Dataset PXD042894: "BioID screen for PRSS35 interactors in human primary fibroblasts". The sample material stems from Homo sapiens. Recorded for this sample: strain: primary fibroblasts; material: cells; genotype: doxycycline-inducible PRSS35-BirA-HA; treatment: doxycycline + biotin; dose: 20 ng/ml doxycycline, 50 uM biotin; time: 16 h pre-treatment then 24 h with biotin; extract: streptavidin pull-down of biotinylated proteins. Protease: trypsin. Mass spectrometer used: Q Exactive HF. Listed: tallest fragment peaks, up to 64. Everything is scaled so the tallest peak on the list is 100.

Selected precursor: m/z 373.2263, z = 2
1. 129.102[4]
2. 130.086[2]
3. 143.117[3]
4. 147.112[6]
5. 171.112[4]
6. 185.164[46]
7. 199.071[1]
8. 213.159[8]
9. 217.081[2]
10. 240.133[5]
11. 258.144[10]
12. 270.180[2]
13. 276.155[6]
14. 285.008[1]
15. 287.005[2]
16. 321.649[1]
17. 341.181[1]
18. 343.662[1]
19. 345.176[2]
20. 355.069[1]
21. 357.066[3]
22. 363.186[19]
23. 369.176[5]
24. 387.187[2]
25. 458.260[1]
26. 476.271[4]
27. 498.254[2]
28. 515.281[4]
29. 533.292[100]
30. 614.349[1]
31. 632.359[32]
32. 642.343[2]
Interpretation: LVLSGEK, 90%
Chemical formula: C33H60N8O11 | Error: -0.1 ppm | Matched intensity: 78% | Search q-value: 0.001 | Measured neutral mass: 744.438 Da
Peak identities: 147.112 is y1; 276.155 is y2; 533.292 is y5; 632.359 is y6; 213.159 is b2; 129.102 is y1-H2O; 130.086 is y1-NH3; 258.144 is y2-H2O; 515.281 is y5-H2O; 614.349 is y6-H2O; 185.164 is a2; 387.187 is internal LSGE